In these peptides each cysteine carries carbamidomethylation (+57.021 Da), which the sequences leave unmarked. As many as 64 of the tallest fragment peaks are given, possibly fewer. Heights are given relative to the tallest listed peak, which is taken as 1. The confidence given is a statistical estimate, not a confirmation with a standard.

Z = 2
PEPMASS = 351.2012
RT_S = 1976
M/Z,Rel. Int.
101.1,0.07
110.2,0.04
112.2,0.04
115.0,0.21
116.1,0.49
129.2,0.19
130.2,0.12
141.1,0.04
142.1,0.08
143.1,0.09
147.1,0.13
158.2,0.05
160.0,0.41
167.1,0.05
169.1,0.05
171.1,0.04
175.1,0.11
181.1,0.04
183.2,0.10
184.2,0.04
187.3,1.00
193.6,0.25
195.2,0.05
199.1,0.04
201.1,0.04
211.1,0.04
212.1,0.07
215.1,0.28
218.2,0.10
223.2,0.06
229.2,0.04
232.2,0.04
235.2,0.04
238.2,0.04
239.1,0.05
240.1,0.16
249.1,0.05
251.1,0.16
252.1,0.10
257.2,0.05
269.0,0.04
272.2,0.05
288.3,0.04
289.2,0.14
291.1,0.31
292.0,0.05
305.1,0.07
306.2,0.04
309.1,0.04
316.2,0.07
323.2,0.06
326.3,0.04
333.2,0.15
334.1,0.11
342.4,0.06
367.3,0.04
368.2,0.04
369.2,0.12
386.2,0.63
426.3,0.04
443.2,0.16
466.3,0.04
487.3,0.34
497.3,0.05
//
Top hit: TLTPGGR, almost certain
Modified residues: none; Calculated monoisotopic mass: 700.3868 Da; Intensity explained: 39%; Cleavages seen: 5 of 6; Source protein: Putative virion structural protein 1 (SPN3US_0045, G5DED8); Residues: 411-417
Marked peaks: 175.1 [y1]; 232.2 [y2]; 289.2 [y3]; 386.2 [y4]; 193.6 [y4++]; 487.3 [y5]; 215.1 [b2]; 316.2 [b3]; 369.2 [y4-NH3]; 187.3 [a2]; 288.3 [a3]

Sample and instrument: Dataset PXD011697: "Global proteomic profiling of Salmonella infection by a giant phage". Taxonomy: Salmonella phage SPN3US. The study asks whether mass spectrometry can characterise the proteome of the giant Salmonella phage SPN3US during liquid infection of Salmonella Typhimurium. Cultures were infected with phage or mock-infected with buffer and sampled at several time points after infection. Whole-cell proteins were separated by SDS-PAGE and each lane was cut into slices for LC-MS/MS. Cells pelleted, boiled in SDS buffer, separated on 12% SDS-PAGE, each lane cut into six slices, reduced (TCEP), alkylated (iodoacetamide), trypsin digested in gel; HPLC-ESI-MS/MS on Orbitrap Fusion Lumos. Sample conditions: material: cells; medium: M9CA medium with glucose. The sample was digested using trypsin. The instrument was Orbitrap Fusion Lumos. Fragments were measured at unit resolution, so match them within 0.5 m/z.